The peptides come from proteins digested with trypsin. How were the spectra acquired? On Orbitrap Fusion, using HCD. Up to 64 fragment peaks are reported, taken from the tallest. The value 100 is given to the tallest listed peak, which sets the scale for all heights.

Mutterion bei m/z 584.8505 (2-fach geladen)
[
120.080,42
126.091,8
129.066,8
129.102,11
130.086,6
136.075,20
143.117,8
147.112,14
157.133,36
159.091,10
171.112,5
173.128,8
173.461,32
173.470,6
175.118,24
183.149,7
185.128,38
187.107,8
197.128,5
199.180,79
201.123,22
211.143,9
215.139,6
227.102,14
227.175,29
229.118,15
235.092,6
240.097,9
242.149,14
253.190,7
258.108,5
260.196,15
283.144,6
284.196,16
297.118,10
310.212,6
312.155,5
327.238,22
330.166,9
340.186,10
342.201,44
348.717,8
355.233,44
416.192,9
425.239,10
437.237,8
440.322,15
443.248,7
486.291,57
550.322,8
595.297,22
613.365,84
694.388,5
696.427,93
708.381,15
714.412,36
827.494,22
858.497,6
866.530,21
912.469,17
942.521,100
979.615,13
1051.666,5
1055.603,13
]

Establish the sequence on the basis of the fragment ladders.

The neutral mass is 1167.686 Da for the 2+ precursor at m/z 584.8505.

y ions, from the C-terminus, starting at water plus a proton (19.018):
y1 175.118: +156.100 = R
y 613.365: +438.247 = a gap (residues unknown)
y 714.412: +101.047 = T
y 827.494: +113.082 = L/I
y 942.521: +115.027 = D
y 1055.603: +113.082 = L/I
Last y ion to whole peptide (MH+): 113.09 = L/I

With a proton (1.007) as the starting point, the b ladder from the N-terminus reads:
b2 227.175: +226.168 = perhaps L/I + L/I
b3 342.201: +115.026 = D

These singly charged ions give only part of the sequence: LLDLT[438.247]R. Each L may be isoleucine.

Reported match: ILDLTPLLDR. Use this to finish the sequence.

438.247 = PLLD (calculated 438.248)
Whole peptide: calculated 1167.686 Da, measured 1167.686.

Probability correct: 99%
Ions assigned:
| m/z | ion |
|---|---|
| 175.118 | y(1) |
| 199.180 | a(2) |
| 227.175 | b(2) |
| 312.155 | int DLT-H2O |
| 330.166 | int DLT |
| 342.201 | b(3) |
| 443.248 | int LDLT |
| 613.365 | y(5) |
| 714.412 | y(6) |
| 827.494 | y(7) |
| 942.521 | y(8) |
| 1055.603 | y(9) |